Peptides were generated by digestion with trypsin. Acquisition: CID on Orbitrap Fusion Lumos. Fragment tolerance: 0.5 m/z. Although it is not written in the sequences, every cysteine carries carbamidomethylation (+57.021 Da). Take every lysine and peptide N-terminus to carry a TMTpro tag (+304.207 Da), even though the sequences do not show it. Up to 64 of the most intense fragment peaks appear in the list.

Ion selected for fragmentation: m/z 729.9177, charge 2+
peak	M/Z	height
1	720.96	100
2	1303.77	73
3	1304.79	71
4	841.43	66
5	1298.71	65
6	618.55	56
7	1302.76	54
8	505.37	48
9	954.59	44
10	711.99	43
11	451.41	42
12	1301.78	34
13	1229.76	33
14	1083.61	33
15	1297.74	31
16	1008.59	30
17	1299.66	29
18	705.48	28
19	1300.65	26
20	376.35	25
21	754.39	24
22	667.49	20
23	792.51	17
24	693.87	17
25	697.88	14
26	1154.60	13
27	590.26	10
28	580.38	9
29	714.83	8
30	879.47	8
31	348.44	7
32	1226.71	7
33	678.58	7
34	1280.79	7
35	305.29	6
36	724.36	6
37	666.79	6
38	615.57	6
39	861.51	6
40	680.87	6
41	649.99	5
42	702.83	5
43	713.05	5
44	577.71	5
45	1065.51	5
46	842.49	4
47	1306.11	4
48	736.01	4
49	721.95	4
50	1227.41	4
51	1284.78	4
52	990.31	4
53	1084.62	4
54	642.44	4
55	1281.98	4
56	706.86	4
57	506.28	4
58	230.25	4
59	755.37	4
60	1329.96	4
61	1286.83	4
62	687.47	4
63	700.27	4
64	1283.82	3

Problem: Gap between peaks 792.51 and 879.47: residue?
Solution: The gap amounts to 86.96; the matching residue is serine (S) at residue mass 87.03.

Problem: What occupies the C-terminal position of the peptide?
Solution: Residue: lysine (K).

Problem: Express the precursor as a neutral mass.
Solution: The calculation (m/z − 1.00728) × 2 returns 1457.821 Da.

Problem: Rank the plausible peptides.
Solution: AEISSSEK - 0.99

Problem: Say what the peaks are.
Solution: 348.44 -> a1 | 376.35 -> b1 | 451.41 -> y1 | 505.37 -> b2 | 506.28 -> b2 M+1 | 580.38 -> y2 | 618.55 -> b3 | 667.49 -> y3 | 687.47 -> b4-H2O | 705.48 -> b4 | 720.96 -> parent-H2O 2+ | 754.39 -> y4 | 755.37 -> y4 M+1 | 792.51 -> b5 | 841.43 -> y5 | 842.49 -> y5 M+1 | 861.51 -> b6-H2O | 879.47 -> b6 | 954.59 -> y6 | 1008.59 -> b7 | 1083.61 -> y7 | 1084.62 -> y7 M+1

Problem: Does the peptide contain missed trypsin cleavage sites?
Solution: Count: 0.

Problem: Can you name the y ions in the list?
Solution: y1, y2, y3, y4, y5, y6 and y7.

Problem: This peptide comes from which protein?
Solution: E3 ubiquitin-protein ligase UBR5 (UBR5, O95071), residues 1142 to 1149.

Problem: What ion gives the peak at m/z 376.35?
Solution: The ion b1 gives the peak at m/z 376.35; it corresponds to the first residue (A), charge 1+.